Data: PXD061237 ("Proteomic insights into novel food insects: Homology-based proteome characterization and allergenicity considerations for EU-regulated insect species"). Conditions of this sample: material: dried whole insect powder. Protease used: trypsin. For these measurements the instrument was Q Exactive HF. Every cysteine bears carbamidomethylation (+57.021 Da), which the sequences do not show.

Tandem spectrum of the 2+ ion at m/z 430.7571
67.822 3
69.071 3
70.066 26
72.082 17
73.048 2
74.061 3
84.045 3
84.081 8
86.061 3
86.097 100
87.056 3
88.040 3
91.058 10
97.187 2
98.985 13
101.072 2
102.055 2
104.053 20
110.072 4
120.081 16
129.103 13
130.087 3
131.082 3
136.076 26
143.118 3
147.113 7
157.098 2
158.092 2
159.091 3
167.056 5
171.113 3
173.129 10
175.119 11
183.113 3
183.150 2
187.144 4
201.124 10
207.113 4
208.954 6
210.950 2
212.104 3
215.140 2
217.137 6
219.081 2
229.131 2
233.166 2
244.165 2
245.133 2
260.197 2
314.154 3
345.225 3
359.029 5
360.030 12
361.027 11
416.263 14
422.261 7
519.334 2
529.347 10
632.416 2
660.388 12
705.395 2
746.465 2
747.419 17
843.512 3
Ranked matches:
1. LSMLQLR (confidence 0.50)
2. ISMLQLR (confidence 0.50)
Mass alone cannot separate the I and L versions.
Measured neutral mass: 859.500 Da
Fragment ions, assuming the first: immonium Q-NH3 84.05; immonium L/I 86.10; immonium Q 101.07; immonium M 104.05; y_1-NH3 158.09; a_2 173.13; y_1 175.12; b_2-H2O 183.11; b_2 201.12; internal ML-CO 217.14; internal SM 219.08; internal ML 245.13; b_3-H2O 314.15; y_3 416.26; y_4 529.35; y_5 660.39; y_6 747.42